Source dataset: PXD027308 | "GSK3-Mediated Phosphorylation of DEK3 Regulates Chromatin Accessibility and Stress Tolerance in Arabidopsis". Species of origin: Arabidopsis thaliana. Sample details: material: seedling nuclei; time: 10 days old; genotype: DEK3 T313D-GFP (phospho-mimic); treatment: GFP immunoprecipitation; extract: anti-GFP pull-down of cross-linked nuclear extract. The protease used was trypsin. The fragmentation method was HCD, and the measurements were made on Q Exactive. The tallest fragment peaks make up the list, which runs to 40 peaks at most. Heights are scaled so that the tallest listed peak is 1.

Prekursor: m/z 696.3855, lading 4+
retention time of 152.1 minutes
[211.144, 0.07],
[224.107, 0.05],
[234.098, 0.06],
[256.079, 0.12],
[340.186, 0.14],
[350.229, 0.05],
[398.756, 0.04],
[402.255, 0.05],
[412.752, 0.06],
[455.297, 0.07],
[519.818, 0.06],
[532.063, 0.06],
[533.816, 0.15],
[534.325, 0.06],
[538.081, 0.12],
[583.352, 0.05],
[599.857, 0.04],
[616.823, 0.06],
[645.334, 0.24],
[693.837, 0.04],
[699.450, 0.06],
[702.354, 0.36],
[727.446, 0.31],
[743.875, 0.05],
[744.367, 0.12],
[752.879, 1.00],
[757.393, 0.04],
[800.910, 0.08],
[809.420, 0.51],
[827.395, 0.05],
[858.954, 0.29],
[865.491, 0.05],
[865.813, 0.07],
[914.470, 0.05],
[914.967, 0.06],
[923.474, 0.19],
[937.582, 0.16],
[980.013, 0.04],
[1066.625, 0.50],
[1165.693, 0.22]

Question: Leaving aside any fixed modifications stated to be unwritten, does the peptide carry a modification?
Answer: No modifications to list.

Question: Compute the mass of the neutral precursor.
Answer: From (m/z − 1.00728) × 4 we get 2781.513 Da.

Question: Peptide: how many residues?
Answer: Length: 25 residues.

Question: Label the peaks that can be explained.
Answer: 211.144 [internal-LP] | 340.186 [internal-PLE] | 402.255 [y3+] | 412.752 [b8++] | 533.816 [b10++] | 583.352 [b11++] | 616.823 [y10++] | 645.334 [y11++] | 693.837 [y12-NH3++] | 699.450 [a7+] | 702.354 [y12++] | 727.446 [b7+] | 743.875 [y13-H2O++] | 744.367 [y13-NH3++] | 752.879 [y13++] | 757.393 [y6+] | 800.910 [y14-NH3++] | 809.420 [y14++] | 827.395 [y7-NH3+] | 858.954 [y15++] | 865.491 [y23+++] | 914.470 [y16-H2O++] | 914.967 [y16-NH3++] | 923.474 [y16++] | 937.582 [b9+] | 980.013 [y17++] | 1066.625 [b10+] | 1165.693 [b11+]

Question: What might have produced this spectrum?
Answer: TSVLRGLPLEVITNGFQISPEEARR (firm, 99%)

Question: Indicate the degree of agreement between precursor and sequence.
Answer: theoretical_mz=696.3857; error=-0.3 ppm.

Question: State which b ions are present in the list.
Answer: b7, b8, b9, b10 and b11.

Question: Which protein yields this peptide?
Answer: 12S seed storage protein CRA1 (CRA1, P15455), residues 421 to 445; the same sequence is also encoded elsewhere (other genes: 5).